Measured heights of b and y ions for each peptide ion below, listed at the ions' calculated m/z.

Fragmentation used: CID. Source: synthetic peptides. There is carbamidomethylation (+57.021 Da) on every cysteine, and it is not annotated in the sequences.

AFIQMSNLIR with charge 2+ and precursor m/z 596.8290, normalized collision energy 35
175.12 / 11 y1
219.11 / 24 b2
288.20 / 26 y2
332.20 / 21 b3
367.20 / 3 y6^2
401.29 / 29 y3
431.23 / 9 y7^2
460.26 / 17 b4
487.78 / 100 y8^2
515.33 / 49 y4
561.31 / 13 y9^2
591.30 / 4 b5
602.36 / 52 y5
678.33 / 25 b6
733.40 / 75 y6
792.37 / 8 b7
861.46 / 64 y7
905.45 / 18 b8
974.55 / 21 y8
1018.54 / 18 b9

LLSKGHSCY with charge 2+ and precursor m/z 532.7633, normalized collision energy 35
182.08 / 5 y1
227.18 / 21 b2
250.17 / 1 b5^2
312.12 / 1 y5^2
314.21 / 5 b3
318.70 / 1 b6^2
342.11 / 16 y2
362.21 / 4 b7^2
376.16 / 2 y6^2
419.68 / 48 y7^2
429.14 / 14 y3
442.23 / 58 b8^2
442.30 / 58 b4
476.22 / 29 y8^2
499.32 / 2 b5
566.20 / 3 y4
623.22 / 15 y5
636.38 / 30 b6
723.41 / 16 b7
751.32 / 8 y6
838.35 / 100 y7
883.45 / 2 b8
951.44 / 5 y8

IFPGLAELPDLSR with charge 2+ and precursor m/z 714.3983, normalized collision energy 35
261.16 / 1 b2
262.15 / 1 y2
358.21 / 1 b3
375.24 / 1 y3
415.22 / 1 y7^2
415.23 / 1 b4
490.26 / 1 y4
507.28 / 1 y9^2
528.32 / 3 b5
584.32 / 100 y11^2
587.31 / 9 y5
599.36 / 5 b6
657.86 / 2 y12^2
700.40 / 4 y6
728.40 / 3 b7
829.44 / 11 y7
841.48 / 7 b8
900.48 / 7 y8
938.53 / 1 b9
1013.56 / 1 y9
1053.56 / 1 b10
1070.58 / 1 y10
1166.65 / 1 b11
1167.64 / 5 y11
1253.68 / 1 b12

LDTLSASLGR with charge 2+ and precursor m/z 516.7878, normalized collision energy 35
175.12 / 2 y1
229.12 / 17 b2
232.14 / 13 y2
330.17 / 18 b3
345.22 / 12 y3
402.73 / 11 y8^2
432.26 / 34 y4
443.25 / 25 b4
460.25 / 2 y9^2
503.29 / 38 y5
530.28 / 9 b5
590.33 / 100 y6
601.32 / 16 b6
688.35 / 6 b7
703.41 / 18 y7
801.44 / 7 b8
804.46 / 44 y8
858.46 / 2 b9
919.48 / 3 y9

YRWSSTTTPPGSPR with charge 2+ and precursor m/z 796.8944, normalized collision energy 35
272.17 / 7 y2
320.17 / 20 b2
356.19 / 2 y7^2
359.20 / 3 y3
416.23 / 3 y4
457.24 / 1 y9^2
492.23 / 1 b8^2
506.25 / 6 b3
513.28 / 10 y5
544.27 / 2 y11^2
589.29 / 1 b10^2
593.28 / 31 b4
610.33 / 100 y6
680.32 / 2 b5
709.84 / 2 b13^2
711.38 / 26 y7
715.36 / 7 y13^2
812.43 / 17 y8
882.41 / 7 b7
913.47 / 19 y9
983.46 / 52 b8
1000.51 / 20 y10
1080.51 / 2 b9
1087.54 / 34 y11
1177.56 / 1 b10
1234.59 / 8 b11
1273.62 / 74 y12
1321.62 / 20 b12
1418.67 / 6 b13
1429.72 / 1 y13

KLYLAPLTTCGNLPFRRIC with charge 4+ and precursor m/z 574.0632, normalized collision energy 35
179.05 / 4 y1
202.12 / 1 y4^3
203.13 / 1 b3^2
242.19 / 1 b2
251.14 / 1 y5^3
292.13 / 1 y2
295.19 / 2 b5^2
321.18 / 1 y7^3
343.72 / 13 b6^2
359.20 / 1 y8^3
376.21 / 1 y5^2
378.21 / 1 y9^3
400.26 / 7 b7^2
405.25 / 2 b3
424.73 / 2 y6^2
431.55 / 6 y10^3
448.23 / 1 y3
450.78 / 26 b8^2
465.23 / 41 y11^3
481.27 / 3 y7^2
501.31 / 12 b9^2
518.33 / 17 b4
538.30 / 6 y8^2
566.81 / 34 y9^2
568.96 / 1 y14^3
581.32 / 5 b10^2
589.37 / 40 b5
592.64 / 6 y15^3
609.83 / 1 b11^2
630.33 / 2 y16^3
646.82 / 100 y10^2
668.04 / 3 b17^3
684.69 / 2 y17^3
686.42 / 5 b6
697.35 / 69 y11^2
705.73 / 6 b18^3
722.38 / 4 y18^3
723.39 / 3 b13^2
747.87 / 68 y12^2
751.40 / 1 y5
771.92 / 15 b14^2
799.51 / 17 b7
804.41 / 9 y13^2
848.46 / 1 y6
852.94 / 6 y14^2
888.46 / 1 y15^2
900.56 / 10 b8
923.51 / 1 b16^2
961.54 / 1 y7
1001.56 / 2 b17^2
1001.60 / 2 b9
1026.53 / 1 y17^2
1132.60 / 1 y9
1292.64 / 1 y10

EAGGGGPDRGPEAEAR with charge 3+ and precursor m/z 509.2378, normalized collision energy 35
175.12 / 1 y1
188.10 / 1 y3^2
201.09 / 3 b2
223.62 / 1 y4^2
246.16 / 7 y2
258.11 / 1 b3
288.14 / 1 y5^2
315.13 / 1 b4
336.67 / 44 y6^2
365.18 / 17 y7^2
372.15 / 1 b5
375.20 / 11 y3
427.69 / 1 b10^2
429.17 / 1 b6
443.23 / 78 y8^2
446.24 / 18 y4
476.22 / 1 b11^2
500.74 / 4 y9^2
526.23 / 1 b7
540.74 / 8 b12^2
549.27 / 72 y10^2
575.28 / 8 y5
576.26 / 2 b13^2
577.78 / 100 y11^2
606.29 / 40 y12^2
634.80 / 7 y13^2
640.78 / 3 b14^2
641.25 / 3 b8
663.31 / 22 y14^2
672.33 / 17 y6
698.83 / 1 y15^2
729.35 / 13 y7
797.35 / 1 b9
854.38 / 1 b10
885.45 / 1 y8
951.43 / 1 b11

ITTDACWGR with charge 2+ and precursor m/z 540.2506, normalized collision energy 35
175.12 / 3 y1
215.14 / 23 b2
232.14 / 5 y2
316.19 / 2 b3
325.15 / 1 y5^2
382.66 / 1 y6^2
418.22 / 13 y3
431.21 / 11 b4
433.18 / 24 y7^2
483.71 / 14 y8^2
502.25 / 15 b5
578.25 / 24 y4
649.29 / 23 y5
662.28 / 6 b6
764.31 / 19 y6
848.36 / 6 b7
865.36 / 100 y7
905.38 / 3 b8
966.41 / 11 y8